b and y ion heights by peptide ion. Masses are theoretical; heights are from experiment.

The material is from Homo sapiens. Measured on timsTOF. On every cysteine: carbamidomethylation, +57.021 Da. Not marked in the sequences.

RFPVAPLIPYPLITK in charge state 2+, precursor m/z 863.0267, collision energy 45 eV
248.1605 49 y2
304.1768 6 b2
361.2445 30 y3
474.3286 7 y4
500.2980 18 b4
571.3351 47 b5
571.3813 90 y5
668.3879 13 b6
734.4447 19 y6
781.4719 46 b7
831.4975 27 y7
894.5560 100 b8
944.5815 2 y8
991.6088 6 b9
1154.6721 18 b10
1154.7184 10 y10
1225.7555 3 y11
1364.8090 8 b12
1421.8767 5 y13
1477.8929 14 b13

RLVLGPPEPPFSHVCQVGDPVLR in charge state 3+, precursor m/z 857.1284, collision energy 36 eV
484.3242 50 y4
539.3664 72 b5
602.3478 37 b11^2+
640.3324 78 y11^2+
656.3726 56 y6
854.4354 100 y15^2+
862.5145 27 b8
883.4996 51 y8
957.5063 50 b17^2+
967.4831 59 y17^2+
1043.5303 73 y9
1043.5305 46 b19^2+
1044.5201 14 y19^2+

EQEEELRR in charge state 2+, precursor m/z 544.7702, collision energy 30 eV
258.1085 42 b2
387.1510 63 b3
444.3041 40 y3
516.1936 29 b4
573.3467 79 y4
645.2362 15 b5
702.3893 30 y5
758.3203 20 b6
831.4319 100 y6
914.4214 63 b7

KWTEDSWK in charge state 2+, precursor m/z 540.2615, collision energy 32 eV
315.1815 78 b2
333.1921 60 y2
420.2242 54 y3
535.2511 70 y4
660.2988 56 b5
664.2937 44 y5
747.3308 37 b6
765.3414 100 y6
933.4101 26 b7
951.4207 97 y7